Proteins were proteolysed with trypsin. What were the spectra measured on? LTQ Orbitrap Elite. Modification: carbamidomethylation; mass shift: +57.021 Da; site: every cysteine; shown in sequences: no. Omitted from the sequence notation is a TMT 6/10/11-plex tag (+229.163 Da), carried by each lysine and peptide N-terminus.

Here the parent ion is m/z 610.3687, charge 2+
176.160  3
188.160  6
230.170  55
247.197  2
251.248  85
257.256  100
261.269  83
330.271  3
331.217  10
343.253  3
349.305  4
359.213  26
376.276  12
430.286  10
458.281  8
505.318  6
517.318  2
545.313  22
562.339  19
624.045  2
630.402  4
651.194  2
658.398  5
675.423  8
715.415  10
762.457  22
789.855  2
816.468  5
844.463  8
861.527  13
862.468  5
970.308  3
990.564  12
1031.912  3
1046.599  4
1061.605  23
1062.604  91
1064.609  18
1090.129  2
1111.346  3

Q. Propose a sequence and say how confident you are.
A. EVSLGEK
Match confidence: very high, 99%

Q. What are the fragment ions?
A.
| m/z | ion |
|---|---|
| 230.170 | intact tag |
| 359.213 | b1 |
| 762.457 | y5 |
| 545.313 | b3 |
| 562.339 | y3 |
| 861.527 | y6 |
| 376.276 | y1 |
| 715.415 | b5 |
| 331.217 | a1 |
| 430.286 | a2 |
| 844.463 | b6 |
| 458.281 | b2 |
| 675.423 | y4 |
| 505.318 | y2 |
| 658.398 | b4 |
| 816.468 | a6 |
| 630.402 | a4 |
| 517.318 | a3 |

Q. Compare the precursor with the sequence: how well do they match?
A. That is an error of +0.2 ppm, since the calculated m/z is 610.3686.

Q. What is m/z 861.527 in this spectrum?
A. At m/z 861.527 the ion is y6, which denotes the last 6 residues (VSLGEK), charge 1+.

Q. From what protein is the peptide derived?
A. Uncharacterized protein (MGAL_10B064317, A0A8B6C5X8), residues 25 to 31.